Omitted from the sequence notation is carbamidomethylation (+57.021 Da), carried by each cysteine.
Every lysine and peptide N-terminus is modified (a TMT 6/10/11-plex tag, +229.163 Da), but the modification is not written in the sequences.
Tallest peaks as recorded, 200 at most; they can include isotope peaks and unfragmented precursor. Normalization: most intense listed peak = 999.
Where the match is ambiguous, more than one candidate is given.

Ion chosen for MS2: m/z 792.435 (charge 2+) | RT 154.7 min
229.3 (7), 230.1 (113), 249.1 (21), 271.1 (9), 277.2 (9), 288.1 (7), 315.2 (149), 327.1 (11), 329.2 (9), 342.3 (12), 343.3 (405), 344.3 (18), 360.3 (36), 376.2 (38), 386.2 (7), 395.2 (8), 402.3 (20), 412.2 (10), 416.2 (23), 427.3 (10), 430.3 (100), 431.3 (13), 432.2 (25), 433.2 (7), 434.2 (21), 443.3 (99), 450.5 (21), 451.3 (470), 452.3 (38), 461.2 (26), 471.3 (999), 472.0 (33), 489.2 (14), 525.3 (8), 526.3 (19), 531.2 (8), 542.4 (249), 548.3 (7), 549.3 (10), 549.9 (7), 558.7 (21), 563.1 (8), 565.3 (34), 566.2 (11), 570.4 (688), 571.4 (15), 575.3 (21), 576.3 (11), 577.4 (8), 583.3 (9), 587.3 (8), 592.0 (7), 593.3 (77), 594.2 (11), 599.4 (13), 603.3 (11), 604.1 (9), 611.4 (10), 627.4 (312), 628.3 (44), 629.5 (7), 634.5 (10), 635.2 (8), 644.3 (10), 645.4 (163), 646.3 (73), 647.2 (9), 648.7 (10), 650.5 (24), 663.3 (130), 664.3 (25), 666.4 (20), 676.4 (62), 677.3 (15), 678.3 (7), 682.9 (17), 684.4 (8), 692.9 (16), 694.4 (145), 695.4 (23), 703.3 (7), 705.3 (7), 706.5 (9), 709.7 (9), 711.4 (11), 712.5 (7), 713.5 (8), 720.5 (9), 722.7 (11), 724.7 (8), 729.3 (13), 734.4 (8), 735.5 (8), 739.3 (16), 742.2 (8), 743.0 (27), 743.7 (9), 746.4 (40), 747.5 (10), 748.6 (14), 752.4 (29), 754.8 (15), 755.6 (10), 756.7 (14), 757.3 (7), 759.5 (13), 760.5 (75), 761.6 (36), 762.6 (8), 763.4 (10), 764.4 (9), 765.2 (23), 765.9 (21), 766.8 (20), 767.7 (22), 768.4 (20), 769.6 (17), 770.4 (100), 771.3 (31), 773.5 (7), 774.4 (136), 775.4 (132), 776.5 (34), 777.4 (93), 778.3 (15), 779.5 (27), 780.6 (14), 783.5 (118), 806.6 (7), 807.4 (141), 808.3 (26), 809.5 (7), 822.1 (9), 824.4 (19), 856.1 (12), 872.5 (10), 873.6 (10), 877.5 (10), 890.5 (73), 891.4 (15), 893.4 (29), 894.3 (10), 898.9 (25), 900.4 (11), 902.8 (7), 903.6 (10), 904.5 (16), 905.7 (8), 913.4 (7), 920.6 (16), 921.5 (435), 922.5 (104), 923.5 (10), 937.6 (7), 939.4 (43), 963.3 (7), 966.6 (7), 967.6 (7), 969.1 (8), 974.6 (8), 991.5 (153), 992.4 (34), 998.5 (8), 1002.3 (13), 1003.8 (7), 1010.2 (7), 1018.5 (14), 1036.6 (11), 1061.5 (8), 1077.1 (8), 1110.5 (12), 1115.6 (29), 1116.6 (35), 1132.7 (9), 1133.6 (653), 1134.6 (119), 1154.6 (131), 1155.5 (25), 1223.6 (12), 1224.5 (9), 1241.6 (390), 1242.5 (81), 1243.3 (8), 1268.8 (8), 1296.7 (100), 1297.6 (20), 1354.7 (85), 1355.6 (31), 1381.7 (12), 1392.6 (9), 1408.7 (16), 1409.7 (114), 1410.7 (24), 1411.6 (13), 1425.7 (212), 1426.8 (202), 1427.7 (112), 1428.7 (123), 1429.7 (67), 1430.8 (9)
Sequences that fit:
1. LSYTLNPDYIR	high, 99%
Chemical formula: C70[13C]4H115N16[15N]O21
Calculated monoisotopic mass: 1582.8558 Da
Bonds covered: 9 of 10
Organism: Mus musculus
Observed mass: 1582.855 Da
Order taken from the database: P7-D8
Explained peaks: 315.2: a1, 343.3: b1, 402.3: a2, 430.3: b2, 431.3: b2 iso1, 434.2: y3-NH3, 451.3: y3, 452.3: y3 iso1, 565.3: a3, 575.3: b3-H2O, 593.3: b3, 594.2: b3 iso1, 645.4: y5-H2O, 663.3: y5, 664.3: y5 iso1, 666.4: a4, 676.4: b4-H2O, 677.3: b4-H2O iso1, 694.4: b4, 695.4: b4 iso1, 777.4: y6, 778.3: y6 iso1, 779.5: a5, 783.5: p-H2O^2+, 807.4: b5, 808.3: b5 iso1, 890.5: y7, 891.4: y7 iso1, 921.5: b6, 922.5: b6 iso1, 991.5: y8, 992.4: y8 iso1, 1115.6: b8-H2O, 1116.6: b8-NH3, 1133.6: b8, 1134.6: b8 iso1, 1154.6: y9, 1155.5: y9 iso1, 1241.6: y10, 1242.5: y10 iso1, 1296.7: b9, 1297.6: b9 iso1, 1409.7: b10, 1410.7: b10 iso1

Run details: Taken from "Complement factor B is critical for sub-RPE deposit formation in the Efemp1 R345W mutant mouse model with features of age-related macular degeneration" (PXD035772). Organism: Mus musculus. Protease used: trypsin. Peptides were fragmented with CID and the spectra were recorded on Orbitrap Fusion Lumos. Fragments were measured at unit resolution, so match them within 0.5 m/z.